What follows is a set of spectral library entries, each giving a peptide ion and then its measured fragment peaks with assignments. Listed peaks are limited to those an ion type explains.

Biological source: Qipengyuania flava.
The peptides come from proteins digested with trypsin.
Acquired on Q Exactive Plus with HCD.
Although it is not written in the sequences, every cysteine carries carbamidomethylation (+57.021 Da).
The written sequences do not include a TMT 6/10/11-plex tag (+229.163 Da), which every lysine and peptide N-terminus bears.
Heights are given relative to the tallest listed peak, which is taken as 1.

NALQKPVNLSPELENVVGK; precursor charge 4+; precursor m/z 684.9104
- 227.10 | 0.184 [int. PE]
- 230.17 | 0.290 [whole tag]
- 376.28 | 0.184 [y1]
- 433.30 | 0.847 [y2]
- 469.23 | 0.079 [int. PELE]
- 507.33 | 0.339 [b5²⁺]
- 532.36 | 1.000 [y3]
- 605.39 | 0.099 [b7²⁺]
- 631.43 | 0.080 [y4]
- 662.41 | 0.240 [b8²⁺]
- 718.95 | 0.233 [b9²⁺]
- 745.48 | 0.091 [y5]
- 753.46 | 0.117 [b10-H2O²⁺]
- 762.47 | 0.694 [b10²⁺]
- 875.52 | 0.436 [b12²⁺]
- 932.06 | 0.112 [b13²⁺]
- 996.58 | 0.153 [b14²⁺]
- 1053.61 | 0.137 [b15²⁺]
Chance of being right: 99%

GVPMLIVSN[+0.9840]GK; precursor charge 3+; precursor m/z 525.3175
- 169.13 | 0.101 [int. VP-CO]
- 197.13 | 0.075 [int. VP]
- 230.17 | 0.445 [whole tag]
- 287.19 | 0.090 [b1]
- 318.18 | 0.115 [y4²⁺]
- 358.26 | 0.096 [a2]
- 376.27 | 0.378 [y1]
- 386.26 | 0.417 [b2]
- 415.25 | 0.308 [y6-H2O²⁺]
- 433.30 | 0.669 [y2]
- 530.32 | 0.079 [y3-H2O]
- 548.32 | 0.359 [y3]
- 586.36 | 0.125 [a4]
- 614.35 | 0.767 [b4]
- 617.35 | 0.074 [y4-H2O]
- 635.35 | 0.785 [y4]
- 699.44 | 0.189 [a5]
- 727.44 | 1.000 [b5]
- 734.42 | 0.123 [y5]
- 840.52 | 0.296 [b6]
Chance of being right: 99%

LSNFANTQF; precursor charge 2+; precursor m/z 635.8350
- 101.07 | 0.139 [imm. Q]
- 120.08 | 1.000 [imm. F]
- 166.09 | 0.132 [y1]
- 188.10 | 0.065 [int. NT-CO]
- 198.09 | 0.167 [int. NT-H2O]
- 212.10 | 0.072 [int. TQ-H2O]
- 216.10 | 0.172 [int. NT]
- 230.11 | 0.160 [int. TQ]
- 230.17 | 0.351 [whole tag]
- 276.13 | 0.290 [y2-H2O]
- 277.12 | 0.200 [y2-NH3]
- 315.26 | 0.095 [a1]
- 343.25 | 0.253 [b1]
- 430.29 | 0.126 [b2]
- 544.33 | 0.715 [b3]
- 663.40 | 0.270 [a4]
- 691.40 | 0.834 [b4]
- 734.44 | 0.122 [a5]
- 762.43 | 0.625 [b5]
- 876.48 | 0.354 [b6]
- 959.51 | 0.074 [b7-H2O]
Chance of being right: 99%